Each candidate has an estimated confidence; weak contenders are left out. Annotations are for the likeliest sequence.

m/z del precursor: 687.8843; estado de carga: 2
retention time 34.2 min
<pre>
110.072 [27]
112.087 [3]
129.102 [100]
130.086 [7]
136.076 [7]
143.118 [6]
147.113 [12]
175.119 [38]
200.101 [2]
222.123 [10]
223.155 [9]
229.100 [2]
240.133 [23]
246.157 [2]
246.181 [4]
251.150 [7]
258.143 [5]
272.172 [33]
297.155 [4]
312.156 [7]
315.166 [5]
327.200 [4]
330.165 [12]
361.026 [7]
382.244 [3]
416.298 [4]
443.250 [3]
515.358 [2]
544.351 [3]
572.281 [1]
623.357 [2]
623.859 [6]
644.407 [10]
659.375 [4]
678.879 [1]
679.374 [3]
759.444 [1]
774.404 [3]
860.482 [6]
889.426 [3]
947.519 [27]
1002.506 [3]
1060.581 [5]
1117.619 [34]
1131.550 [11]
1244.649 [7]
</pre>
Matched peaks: 112.087 imm. R-NH3 | 175.119 y1 | 240.133 b2-H2O | 258.143 b2 | 297.155 b3-H2O | 315.166 b3 | 416.298 y3 | 515.358 y4 | 623.357 y11^2+ | 644.407 y5 | 678.879 precursor-H2O^2+ | 679.374 precursor-NH3^2+ | 759.444 y6 | 860.482 y7 | 947.519 y8 | 1060.581 y9 | 1117.619 y10
Peptide call: EKGLSTDEVLKR [firm, 99%]
PTMs: none
Formula: C58H103N17O21
Monoisotopic mass: 1373.7514 Da
Error: +1.9 ppm
Intensity explained: 36%
Bond coverage: 10 of 11
Neutral mass: 1373.754 Da
Order taken from the database: L10-K11

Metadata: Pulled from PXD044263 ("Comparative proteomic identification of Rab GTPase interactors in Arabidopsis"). The sample material stems from Arabidopsis thaliana. The protein sample was treated with trypsin for digestion. The mass spectrometer used for acquisition was Q Exactive.